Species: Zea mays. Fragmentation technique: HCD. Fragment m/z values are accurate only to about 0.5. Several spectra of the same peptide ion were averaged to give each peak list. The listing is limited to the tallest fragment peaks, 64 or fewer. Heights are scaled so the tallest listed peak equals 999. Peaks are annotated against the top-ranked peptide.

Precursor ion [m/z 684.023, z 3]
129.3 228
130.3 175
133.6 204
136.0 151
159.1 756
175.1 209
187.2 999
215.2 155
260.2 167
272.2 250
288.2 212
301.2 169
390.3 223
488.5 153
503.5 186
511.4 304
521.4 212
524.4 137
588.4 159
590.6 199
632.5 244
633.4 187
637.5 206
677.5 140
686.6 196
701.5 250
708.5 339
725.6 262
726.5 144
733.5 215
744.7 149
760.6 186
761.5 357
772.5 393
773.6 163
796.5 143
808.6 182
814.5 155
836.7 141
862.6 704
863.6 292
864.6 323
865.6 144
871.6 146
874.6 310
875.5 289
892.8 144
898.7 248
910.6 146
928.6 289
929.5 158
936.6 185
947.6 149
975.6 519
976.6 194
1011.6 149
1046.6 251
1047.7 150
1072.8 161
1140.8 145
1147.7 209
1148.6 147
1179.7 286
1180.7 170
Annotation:
m/z 175.1: y1
m/z 588.4: y4
m/z 701.5: y5
m/z 772.5: y6
m/z 871.6: y7
m/z 928.6: y8
m/z 947.6: y17^2
m/z 521.4: b5
m/z 733.5: b7
m/z 862.6: b8
m/z 975.6: b9
m/z 488.5: b9^2
m/z 1179.7: b11
m/z 590.6: b11^2
m/z 796.5: b15^2
m/z 910.6: y8-18
m/z 503.5: b5-18
m/z 773.6: y6 M+1
m/z 863.6: b8 M+1
m/z 929.5: y8 M+1
m/z 976.6: b9 M+1
m/z 1180.7: b11 M+1
Candidate peptides:
1. RPPAVPDELFGVALEM(ox)HR - almost certain, 99%
PTMs: oxidation on M16
Calculated mass: 2049.0466 Da
Intensity explained: 35%
Order not shown by the fragments: P2-V5, P6-D7, M16-H17